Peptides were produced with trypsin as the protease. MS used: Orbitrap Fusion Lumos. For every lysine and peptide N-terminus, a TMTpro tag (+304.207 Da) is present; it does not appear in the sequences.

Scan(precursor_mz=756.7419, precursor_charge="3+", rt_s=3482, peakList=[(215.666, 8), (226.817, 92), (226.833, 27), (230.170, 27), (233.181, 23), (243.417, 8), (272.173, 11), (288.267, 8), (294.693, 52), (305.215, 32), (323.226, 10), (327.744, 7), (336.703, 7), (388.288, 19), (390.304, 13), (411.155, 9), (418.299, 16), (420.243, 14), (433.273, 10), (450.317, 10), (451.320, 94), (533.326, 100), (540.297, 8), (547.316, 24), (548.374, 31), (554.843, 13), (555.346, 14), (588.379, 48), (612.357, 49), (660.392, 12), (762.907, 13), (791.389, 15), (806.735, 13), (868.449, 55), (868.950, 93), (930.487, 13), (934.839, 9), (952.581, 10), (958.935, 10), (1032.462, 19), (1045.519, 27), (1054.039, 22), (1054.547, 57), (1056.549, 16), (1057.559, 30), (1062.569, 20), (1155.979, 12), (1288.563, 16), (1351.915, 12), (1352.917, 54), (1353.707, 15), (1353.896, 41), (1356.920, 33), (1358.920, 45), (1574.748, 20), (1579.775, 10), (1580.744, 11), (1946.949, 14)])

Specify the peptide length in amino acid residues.
Residues: 14.

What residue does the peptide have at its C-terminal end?
Lysine [K].

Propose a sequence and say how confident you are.
IDPNGEN[+0.9840]DRYPLQK (99%)

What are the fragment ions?
* 305.215 = whole tag
* 390.304 = a1+
* 418.299 = b1+
* 451.320 = y1+
* 533.326 = b2+
* 554.843 = y6++
* 555.346 = y6++ 13C
* 612.357 = y7++
* 762.907 = y10++
* 868.449 = y12++
* 868.950 = y12++ 13C
* 930.487 = b6+
* 952.581 = y5+
* 1045.519 = b7+

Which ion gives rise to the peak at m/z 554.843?
The ion y6++ accounts for m/z 554.843: the last 6 residues (RYPLQK), charge 2+.

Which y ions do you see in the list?
y1, y5, y6, y7, y10 and y12.